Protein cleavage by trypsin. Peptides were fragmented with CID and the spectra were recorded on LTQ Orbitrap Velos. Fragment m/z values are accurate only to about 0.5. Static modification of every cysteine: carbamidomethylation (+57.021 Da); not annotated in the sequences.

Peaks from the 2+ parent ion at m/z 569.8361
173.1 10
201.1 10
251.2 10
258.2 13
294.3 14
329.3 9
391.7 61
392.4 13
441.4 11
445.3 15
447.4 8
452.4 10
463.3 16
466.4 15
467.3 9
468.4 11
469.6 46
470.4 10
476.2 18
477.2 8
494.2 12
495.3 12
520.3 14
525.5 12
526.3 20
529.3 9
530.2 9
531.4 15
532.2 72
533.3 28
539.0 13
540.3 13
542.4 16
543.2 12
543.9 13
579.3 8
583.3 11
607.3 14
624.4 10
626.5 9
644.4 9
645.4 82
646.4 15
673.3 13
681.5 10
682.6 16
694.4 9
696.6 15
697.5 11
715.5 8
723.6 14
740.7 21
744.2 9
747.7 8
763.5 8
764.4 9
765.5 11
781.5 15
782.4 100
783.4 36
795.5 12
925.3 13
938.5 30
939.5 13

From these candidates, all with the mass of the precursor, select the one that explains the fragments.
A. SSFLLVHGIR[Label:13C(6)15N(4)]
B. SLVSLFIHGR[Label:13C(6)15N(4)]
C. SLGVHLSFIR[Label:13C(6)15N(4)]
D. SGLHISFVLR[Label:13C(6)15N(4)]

C
A count of matched b and y ions gives 2 for A, 4 for B, 14 for C and 5 for D.

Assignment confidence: near certain
Interpreted peaks: 173.1: a2, 201.1: b2, 258.2: b3, 329.3: a4, 391.7: y6²⁺, 441.4: y7²⁺, 445.3: y3, 469.6: y8²⁺, 476.2: b5-H2O, 494.2: b5, 526.3: y9²⁺, 532.2: y4, 533.3: y4 iso1, 607.3: b6, 645.4: y5, 646.4: y5 iso1, 694.4: b7, 764.4: y6-H2O, 765.5: y6-NH3, 782.4: y6, 783.4: y6 iso1, 938.5: y8, 939.5: y8 iso1